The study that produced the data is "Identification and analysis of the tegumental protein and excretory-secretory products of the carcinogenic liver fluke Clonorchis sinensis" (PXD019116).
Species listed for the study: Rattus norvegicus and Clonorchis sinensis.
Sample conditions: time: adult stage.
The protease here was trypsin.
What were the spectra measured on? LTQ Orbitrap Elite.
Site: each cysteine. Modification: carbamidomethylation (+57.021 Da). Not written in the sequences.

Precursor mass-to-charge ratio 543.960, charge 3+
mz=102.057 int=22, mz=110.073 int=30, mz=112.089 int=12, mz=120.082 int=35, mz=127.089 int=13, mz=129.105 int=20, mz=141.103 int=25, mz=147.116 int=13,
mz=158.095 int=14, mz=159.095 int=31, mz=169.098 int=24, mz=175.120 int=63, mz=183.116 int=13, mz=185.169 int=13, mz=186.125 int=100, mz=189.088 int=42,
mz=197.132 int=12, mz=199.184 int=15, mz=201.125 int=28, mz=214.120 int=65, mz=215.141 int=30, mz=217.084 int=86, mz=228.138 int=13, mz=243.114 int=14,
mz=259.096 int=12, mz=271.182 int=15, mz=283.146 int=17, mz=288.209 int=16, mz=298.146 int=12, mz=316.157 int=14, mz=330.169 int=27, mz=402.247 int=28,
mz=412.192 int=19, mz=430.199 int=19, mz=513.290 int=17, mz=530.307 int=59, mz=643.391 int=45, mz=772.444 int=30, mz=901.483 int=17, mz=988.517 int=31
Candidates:
1. NVSELVSEELQNLR (secure)
PTMs: none
Elemental formula: C68H116N20O26
Calculated mass: 1628.8370 Da
Backbone bonds with an ion: 10 of 13
Neutral mass: 1628.858 Da
Residues the ladder does not order: N1-V2, S3-E4, L5-V6
Fragment ions: {"175.120": "y1", "288.209": "y2", "402.247": "y3", "530.307": "y4", "643.391": "y5", "772.444": "y6", "901.483": "y7", "988.517": "y8", "214.120": "b2", "430.199": "b4", "158.095": "y1-NH3", "271.182": "y2-NH3", "283.146": "b3-H2O", "186.125": "a2", "189.088": "internal SE-CO", "217.084": "internal SE", "259.096": "internal EE", "330.169": "internal SEL", "102.057": "imm. E", "112.089": "imm. R-NH3"}